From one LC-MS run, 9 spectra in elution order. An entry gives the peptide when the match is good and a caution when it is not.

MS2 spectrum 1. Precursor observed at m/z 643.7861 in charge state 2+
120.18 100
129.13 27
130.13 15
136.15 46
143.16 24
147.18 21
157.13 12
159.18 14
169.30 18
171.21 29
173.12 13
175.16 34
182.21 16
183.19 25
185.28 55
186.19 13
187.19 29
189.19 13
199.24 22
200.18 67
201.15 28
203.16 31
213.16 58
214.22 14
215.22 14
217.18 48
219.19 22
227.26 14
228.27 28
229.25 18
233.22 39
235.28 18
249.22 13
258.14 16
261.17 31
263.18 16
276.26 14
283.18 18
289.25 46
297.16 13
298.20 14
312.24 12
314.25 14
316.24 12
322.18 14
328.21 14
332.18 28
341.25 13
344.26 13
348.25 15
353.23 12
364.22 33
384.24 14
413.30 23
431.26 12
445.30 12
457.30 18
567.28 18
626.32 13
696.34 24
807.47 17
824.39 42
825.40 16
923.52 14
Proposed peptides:
- TDFVQEYDGGR (confidence 99%)
Precursor mass error: +0.1 ppm
Measured neutral mass: 1285.558 Da
Ions assigned: 175.16 is y1; 289.25 is y3; 567.28 is y5; 696.34 is y6; 824.39 is y7; 923.52 is y8; 217.18 is b2; 364.22 is b3; 157.13 is y1-H2O; 445.30 is b4-H2O; 189.19 is a2; 120.18 is imm(F); 136.15 is imm(Y); 825.40 is y7+i

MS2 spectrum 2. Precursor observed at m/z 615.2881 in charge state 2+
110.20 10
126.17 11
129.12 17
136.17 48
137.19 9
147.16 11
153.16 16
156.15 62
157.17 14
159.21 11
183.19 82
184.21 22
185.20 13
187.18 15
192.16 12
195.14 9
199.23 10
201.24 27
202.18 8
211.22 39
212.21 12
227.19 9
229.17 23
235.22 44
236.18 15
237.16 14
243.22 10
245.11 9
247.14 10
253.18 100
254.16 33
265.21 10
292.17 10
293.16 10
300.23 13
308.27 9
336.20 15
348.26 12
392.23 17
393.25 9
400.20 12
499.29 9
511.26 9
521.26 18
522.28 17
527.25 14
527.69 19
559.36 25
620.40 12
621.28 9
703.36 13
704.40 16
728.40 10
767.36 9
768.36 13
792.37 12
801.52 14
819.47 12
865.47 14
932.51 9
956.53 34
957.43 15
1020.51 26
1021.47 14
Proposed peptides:
- LPPMYEVM[+15.9949]PH (confidence 95%)
Precursor mass error: -0.3 ppm
Measured neutral mass: 1228.562 Da
Ions assigned: 156.15 is y1; 253.18 is y2; 400.20 is y3; 499.29 is y4; 211.22 is b2; 308.27 is b3; 235.22 is y2-H2O; 183.19 is a2; 110.20 is imm(H); 136.17 is imm(Y)

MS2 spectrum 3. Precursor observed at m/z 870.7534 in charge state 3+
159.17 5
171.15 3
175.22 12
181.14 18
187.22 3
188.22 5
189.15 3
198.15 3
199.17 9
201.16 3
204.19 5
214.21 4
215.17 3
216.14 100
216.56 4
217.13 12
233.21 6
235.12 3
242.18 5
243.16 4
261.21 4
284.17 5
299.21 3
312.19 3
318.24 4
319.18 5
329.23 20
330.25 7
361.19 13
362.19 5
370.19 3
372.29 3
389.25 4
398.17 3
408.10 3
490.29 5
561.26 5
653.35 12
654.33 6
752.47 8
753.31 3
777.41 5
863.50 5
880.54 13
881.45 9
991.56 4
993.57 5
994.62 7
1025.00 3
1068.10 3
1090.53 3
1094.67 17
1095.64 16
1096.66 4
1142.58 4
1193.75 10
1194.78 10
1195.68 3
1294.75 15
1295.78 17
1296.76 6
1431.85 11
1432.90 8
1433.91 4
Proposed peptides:
- SQIFSTASDNQHTVTIQVYEGER (confidence 99%)
Precursor mass error: +1.0 ppm
Measured neutral mass: 2609.238 Da
Ions assigned: 175.22 is y1; 361.19 is y3; 181.14 is y3²⁺; 490.29 is y4; 653.35 is y5; 752.47 is y6; 880.54 is y7; 993.57 is y8; 1094.67 is y9; 1193.75 is y10; 1294.75 is y11; 1431.85 is y12; 1068.10 is y19²⁺; 216.14 is b2; 329.23 is b3; 863.50 is y7-NH3; 198.15 is b2-H2O; 199.17 is b2-NH3; 312.19 is b3-NH3; 188.22 is a2; 654.33 is y5+i; 753.31 is y6+i; 881.45 is y7+i; 1432.90 is y12+i

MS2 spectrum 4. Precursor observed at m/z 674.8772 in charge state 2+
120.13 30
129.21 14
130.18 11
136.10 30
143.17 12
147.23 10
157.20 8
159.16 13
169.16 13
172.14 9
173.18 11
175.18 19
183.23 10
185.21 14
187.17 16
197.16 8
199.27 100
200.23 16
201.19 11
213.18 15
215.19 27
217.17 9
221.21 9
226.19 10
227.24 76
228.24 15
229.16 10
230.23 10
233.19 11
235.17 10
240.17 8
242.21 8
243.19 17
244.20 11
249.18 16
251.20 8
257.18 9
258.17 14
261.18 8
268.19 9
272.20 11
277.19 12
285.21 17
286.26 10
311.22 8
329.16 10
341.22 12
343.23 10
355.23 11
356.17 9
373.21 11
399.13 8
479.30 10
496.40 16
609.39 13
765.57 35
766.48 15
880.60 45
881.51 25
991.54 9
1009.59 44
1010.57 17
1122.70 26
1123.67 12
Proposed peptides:
- ILIEN[+0.9840]GVITGYR (confidence 98%)
Precursor mass error: +0.0 ppm
Measured neutral mass: 1347.740 Da
Ions assigned: 175.18 is y1; 496.40 is y4; 609.39 is y5; 765.57 is y7; 880.60 is y8; 1009.59 is y9; 1122.70 is y10; 227.24 is b2; 157.20 is y1-H2O; 479.30 is y4-NH3; 991.54 is y9-H2O; 199.27 is a2; 136.10 is imm(Y); 766.48 is y7+i; 881.51 is y8+i; 1010.57 is y9+i; 1123.67 is y10+i

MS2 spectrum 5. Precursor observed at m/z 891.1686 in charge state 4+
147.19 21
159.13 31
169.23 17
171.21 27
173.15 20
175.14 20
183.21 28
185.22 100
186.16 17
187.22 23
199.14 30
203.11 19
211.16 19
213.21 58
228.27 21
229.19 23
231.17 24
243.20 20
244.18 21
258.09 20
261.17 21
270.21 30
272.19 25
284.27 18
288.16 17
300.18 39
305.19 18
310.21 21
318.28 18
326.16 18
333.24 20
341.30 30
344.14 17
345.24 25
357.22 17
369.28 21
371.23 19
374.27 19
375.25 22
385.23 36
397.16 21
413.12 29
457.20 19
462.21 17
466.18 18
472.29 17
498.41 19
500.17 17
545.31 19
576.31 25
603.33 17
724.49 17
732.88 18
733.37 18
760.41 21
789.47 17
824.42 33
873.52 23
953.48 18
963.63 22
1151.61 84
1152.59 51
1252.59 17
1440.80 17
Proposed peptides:
- VLGVDDQQHNQTEIITESISTTPTEGMSSEGEK via the M+1 peak (confidence 90%)
Measured neutral mass: 3560.645 Da (M+1 peak)
Ions assigned: 147.19 is y1; 333.24 is y3; 462.21 is y4; 824.42 is y8; 953.48 is y9; 1151.61 is y11; 576.31 is y11²⁺; 1252.59 is y12; 1440.80 is y14; 213.21 is b2; 270.21 is b3; 369.28 is b4; 300.18 is b6²⁺; 732.88 is b13²⁺; 789.47 is b14²⁺; 185.22 is a2; 341.30 is a4; 1152.59 is y11+i

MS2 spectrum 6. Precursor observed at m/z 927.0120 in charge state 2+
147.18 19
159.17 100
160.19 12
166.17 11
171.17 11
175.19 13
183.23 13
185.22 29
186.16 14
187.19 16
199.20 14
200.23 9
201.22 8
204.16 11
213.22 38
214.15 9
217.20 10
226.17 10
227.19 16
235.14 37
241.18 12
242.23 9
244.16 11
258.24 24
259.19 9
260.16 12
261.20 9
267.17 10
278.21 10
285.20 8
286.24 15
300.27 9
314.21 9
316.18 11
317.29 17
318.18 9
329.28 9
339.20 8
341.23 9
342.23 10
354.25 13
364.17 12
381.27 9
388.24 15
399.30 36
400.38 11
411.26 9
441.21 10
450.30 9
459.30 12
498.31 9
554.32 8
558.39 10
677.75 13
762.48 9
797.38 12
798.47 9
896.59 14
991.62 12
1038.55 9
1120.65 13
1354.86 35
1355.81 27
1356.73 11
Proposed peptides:
- LVWVPHETQGFVAAGIK via the M+1 peak (confidence 99%)
Measured neutral mass: 1852.009 Da (M+1 peak)
Ions assigned: 147.18 is y1; 260.16 is y2; 317.29 is y3; 388.24 is y4; 459.30 is y5; 558.39 is y6; 762.48 is y8; 991.62 is y10; 1120.65 is y11; 1354.86 is y13; 213.22 is b2; 399.30 is b3; 498.31 is b4; 300.27 is y3-NH3; 381.27 is b3-H2O; 185.22 is a2; 159.17 is imm(W); 400.38 is b3+i; 1355.81 is y13+i

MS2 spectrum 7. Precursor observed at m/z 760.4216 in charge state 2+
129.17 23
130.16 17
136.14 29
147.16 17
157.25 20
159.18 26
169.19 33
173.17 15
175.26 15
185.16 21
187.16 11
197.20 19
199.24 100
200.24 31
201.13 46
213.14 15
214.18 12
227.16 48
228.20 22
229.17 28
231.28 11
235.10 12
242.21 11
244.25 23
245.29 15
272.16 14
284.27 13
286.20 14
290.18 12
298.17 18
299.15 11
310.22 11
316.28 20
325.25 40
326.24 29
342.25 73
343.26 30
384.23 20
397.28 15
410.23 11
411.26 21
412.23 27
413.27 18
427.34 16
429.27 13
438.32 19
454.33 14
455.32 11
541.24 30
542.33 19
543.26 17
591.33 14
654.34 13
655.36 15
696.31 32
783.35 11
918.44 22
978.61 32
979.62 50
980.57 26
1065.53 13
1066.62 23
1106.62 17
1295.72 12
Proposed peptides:
- ILDLSPVQLSGSYK (confidence 99%)
Precursor mass error: -0.5 ppm
Measured neutral mass: 1518.829 Da
Ions assigned: 147.16 is y1; 310.22 is y2; 397.28 is y3; 454.33 is y4; 541.24 is y5; 654.34 is y6; 978.61 is y9; 1065.53 is y10; 227.16 is b2; 342.25 is b3; 455.32 is b4; 542.33 is b5; 979.62 is b9; 1066.62 is b10; 129.17 is y1-H2O; 1106.62 is b11-NH3; 199.24 is a2; 427.34 is a4; 136.14 is imm(Y); 980.57 is b9+i

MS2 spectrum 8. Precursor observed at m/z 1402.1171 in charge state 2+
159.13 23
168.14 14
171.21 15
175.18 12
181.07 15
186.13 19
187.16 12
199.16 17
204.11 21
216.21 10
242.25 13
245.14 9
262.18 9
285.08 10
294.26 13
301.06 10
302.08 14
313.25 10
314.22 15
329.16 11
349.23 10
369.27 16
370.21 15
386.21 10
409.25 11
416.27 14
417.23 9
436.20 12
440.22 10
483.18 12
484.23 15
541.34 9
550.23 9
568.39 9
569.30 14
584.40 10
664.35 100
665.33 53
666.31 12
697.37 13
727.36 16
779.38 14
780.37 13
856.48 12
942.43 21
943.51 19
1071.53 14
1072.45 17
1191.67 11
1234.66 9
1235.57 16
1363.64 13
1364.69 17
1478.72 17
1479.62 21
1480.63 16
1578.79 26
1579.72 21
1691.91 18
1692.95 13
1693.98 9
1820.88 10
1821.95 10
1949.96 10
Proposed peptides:
- GGWDPTLQQEIVDEYEYDGGNSSSR via the M+1 peak (confidence 75%)
- GGWDPTLQQEIVDEYEYDGGN[+0.9840]SSSR (confidence 20%)
Measured neutral mass: 2802.220 Da (M+1 peak)
Ions assigned, taking the likeliest candidate: 175.18 is y1; 262.18 is y2; 349.23 is y3; 436.20 is y4; 550.23 is y5; 664.35 is y7; 779.38 is y8; 942.43 is y9; 1071.53 is y10; 1234.66 is y11; 1363.64 is y12; 1478.72 is y13; 301.06 is b3; 416.27 is b4; 727.36 is b7; 245.14 is y2-NH3; 159.13 is imm(W); 665.33 is y7+i

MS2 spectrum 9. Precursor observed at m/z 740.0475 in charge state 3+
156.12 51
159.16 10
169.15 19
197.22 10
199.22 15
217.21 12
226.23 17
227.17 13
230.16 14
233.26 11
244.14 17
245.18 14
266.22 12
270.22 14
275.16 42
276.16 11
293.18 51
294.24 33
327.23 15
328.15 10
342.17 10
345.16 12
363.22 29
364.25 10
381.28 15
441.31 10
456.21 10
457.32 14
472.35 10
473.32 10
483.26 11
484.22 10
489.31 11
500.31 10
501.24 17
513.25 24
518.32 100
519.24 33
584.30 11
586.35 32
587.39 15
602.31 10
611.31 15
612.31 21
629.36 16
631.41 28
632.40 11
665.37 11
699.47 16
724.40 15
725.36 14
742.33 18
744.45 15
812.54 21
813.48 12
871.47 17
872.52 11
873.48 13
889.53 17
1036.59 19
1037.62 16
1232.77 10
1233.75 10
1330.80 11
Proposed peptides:
- QDTQGVIFPPVYEILPQHH (confidence 99%)
Precursor mass error: -0.5 ppm
Measured neutral mass: 2217.121 Da
Ions assigned: 156.12 is y1; 293.18 is y2; 518.32 is y4; 631.41 is y5; 744.45 is y6; 873.48 is y7; 1036.59 is y8; 1232.77 is y10; 665.37 is y11²⁺; 244.14 is b2; 345.16 is b3; 473.32 is b4; 629.36 is b6; 742.33 is b7; 889.53 is b8; 275.16 is y2-H2O; 500.31 is y4-H2O; 501.24 is y4-NH3; 226.23 is b2-H2O; 327.23 is b3-H2O; 456.21 is b4-NH3; 513.25 is b5-NH3; 611.31 is b6-H2O; 612.31 is b6-NH3; 724.40 is b7-H2O; 871.47 is b8-H2O; 519.24 is y4+i; 632.40 is y5+i; 1233.75 is y10+i

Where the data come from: The analysed material came from Apis mellifera. The sample: material: hemocytes; extract: cell-surface tryptic shaving peptides. The peptides result from digestion with trypsin. MS instrument: Orbitrap Exploris 240 | fragmentation: HCD. MS2 resolution: low (0.5 m/z tolerance).